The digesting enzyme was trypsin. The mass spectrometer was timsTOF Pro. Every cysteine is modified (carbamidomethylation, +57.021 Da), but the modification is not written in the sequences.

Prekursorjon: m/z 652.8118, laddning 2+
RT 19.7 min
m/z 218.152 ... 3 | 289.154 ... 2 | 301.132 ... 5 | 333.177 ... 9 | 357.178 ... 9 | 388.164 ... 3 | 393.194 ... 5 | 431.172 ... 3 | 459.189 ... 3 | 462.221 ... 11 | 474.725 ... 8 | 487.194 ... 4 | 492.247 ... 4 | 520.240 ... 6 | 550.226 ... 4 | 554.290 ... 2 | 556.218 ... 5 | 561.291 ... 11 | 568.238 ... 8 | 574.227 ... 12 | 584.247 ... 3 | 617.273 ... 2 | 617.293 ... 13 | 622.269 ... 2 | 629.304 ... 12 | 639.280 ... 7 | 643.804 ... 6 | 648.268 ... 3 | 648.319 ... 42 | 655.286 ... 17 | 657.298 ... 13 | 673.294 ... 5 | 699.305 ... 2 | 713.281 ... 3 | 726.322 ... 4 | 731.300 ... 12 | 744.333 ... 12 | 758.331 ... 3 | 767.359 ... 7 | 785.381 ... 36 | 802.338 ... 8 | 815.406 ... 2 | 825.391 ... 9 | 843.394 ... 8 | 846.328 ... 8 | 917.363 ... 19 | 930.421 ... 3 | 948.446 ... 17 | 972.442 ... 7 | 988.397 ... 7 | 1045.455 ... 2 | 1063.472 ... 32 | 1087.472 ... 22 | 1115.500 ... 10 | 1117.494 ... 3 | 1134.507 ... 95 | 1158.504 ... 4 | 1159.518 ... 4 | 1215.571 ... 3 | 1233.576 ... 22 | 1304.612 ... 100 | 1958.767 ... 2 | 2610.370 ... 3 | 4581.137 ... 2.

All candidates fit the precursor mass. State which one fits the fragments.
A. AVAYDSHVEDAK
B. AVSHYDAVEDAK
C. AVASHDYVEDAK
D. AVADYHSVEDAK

(D)

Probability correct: 99%
Peak identities: y(2) at 218.15, int YH at 301.13, y(3) at 333.18, b(4) at 357.18, int YHS at 388.16, y(7)++ at 393.19, y(4) at 462.22, y(8)++ at 474.73, int ADYH at 487.19, a(5) at 492.25, b(5) at 520.24, y(5) at 561.29, y(11)++ at 617.29, a(6) at 629.30, p-H2O++ at 643.80, y(6) at 648.32, b(6) at 657.30, b(7)-H2O at 726.32, b(7) at 744.33, y(7)-H2O at 767.36, y(7) at 785.38, a(8) at 815.41, b(8)-H2O at 825.39, b(8) at 843.39, y(8)-H2O at 930.42, y(8) at 948.45, b(9) at 972.44, y(9)-H2O at 1045.46, y(9) at 1063.47, b(10) at 1087.47, y(10)-NH3 at 1117.49, y(10) at 1134.51, b(11) at 1158.50, b(11) isotope at 1159.52, y(11)-H2O at 1215.57, y(11) at 1233.58, p at 1304.61